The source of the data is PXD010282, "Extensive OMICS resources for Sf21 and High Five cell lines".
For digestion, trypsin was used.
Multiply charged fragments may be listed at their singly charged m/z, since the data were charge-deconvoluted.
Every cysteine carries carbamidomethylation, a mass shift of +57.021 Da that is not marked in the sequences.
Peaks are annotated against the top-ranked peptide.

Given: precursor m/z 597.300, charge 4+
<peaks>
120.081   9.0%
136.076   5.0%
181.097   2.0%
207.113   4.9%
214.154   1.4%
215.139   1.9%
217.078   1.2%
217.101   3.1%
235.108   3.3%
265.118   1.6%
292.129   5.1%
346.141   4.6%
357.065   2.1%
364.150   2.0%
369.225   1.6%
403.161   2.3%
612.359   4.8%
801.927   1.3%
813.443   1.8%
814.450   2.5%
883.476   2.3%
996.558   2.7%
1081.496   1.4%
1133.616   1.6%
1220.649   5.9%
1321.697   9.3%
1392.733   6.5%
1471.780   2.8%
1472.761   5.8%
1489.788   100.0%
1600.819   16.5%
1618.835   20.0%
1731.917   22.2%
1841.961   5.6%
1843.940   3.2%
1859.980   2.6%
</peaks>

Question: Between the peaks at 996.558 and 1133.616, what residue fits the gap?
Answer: The separation is 137.058, consistent with histidine (H) at residue mass 137.059.

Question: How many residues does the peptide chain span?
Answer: Peptide length = 21 residues.

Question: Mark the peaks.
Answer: 369.225 y3+, 612.359 y5+, 883.476 y8+, 996.558 y9+, 1133.616 y10+, 1220.649 y11+, 1321.697 y12+, 1392.733 y13+, 1489.788 y14+, 1618.835 y15+, 1731.917 y16+, 1859.980 y17+, 235.108 b2+, 364.150 b3+, 1471.780 y14-H2O+, 1472.761 y14-NH3+, 1600.819 y15-H2O+, 1841.961 y17-H2O+, 346.141 b3-H2O+, 207.113 a2+, 292.129 YQ internal, 120.081 imm. F, 136.076 imm. Y

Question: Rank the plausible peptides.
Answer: {"FSEYQLEPATSHIAAESRPPR": 0.99}

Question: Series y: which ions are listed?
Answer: y3, y5, y8, y9, y10, y11, y12, y13, y14, y15, y16 and y17.